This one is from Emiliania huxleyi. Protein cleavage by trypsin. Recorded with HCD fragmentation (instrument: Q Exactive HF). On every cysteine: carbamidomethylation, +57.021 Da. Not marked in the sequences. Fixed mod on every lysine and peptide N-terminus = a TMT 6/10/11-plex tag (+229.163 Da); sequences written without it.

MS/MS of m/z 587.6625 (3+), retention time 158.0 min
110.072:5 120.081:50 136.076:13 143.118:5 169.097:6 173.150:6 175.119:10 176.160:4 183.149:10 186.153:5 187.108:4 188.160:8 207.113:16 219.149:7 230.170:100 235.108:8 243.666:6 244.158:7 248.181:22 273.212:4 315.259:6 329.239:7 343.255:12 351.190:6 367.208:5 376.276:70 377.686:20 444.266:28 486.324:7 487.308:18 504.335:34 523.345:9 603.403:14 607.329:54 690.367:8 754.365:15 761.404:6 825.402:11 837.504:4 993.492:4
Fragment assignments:
y1+ +K	376.276
y2+ +Q	504.335
y3+ +V	603.403
y5+ +SF	837.504
b1+ +V	329.239
b2+ +D	444.266
b3+ +Y	607.329
b4+ +M[Oxidation]	754.365
b5+ +A	825.402
y2-H2O+	486.324
y2-NH3+	487.308
y2-NH3++	244.158
b4-CH4SO+	690.367
b5-CH4SO+	761.404
b7-H2O+	993.492
int(VS-H2O)	169.097
int(VS)	187.108
int(SF-CO)	207.113
int(SF)	235.108
imm F	120.081
imm Y	136.076
whole tag	230.170
Interpretation: VDYM[Oxidation]AVSFVQK
Confidence: 0.99
PTMs: oxidation on M4; Formula: C75[13C]8H131N15[15N]2O22S; Calculated monoisotopic mass: 1759.9584 Da; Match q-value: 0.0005; Source protein: Pyruvate kinase (EMIHUDRAFT_439215, R1EEU6); Protein positions: 323-333; Order not shown by the fragments: S7-F8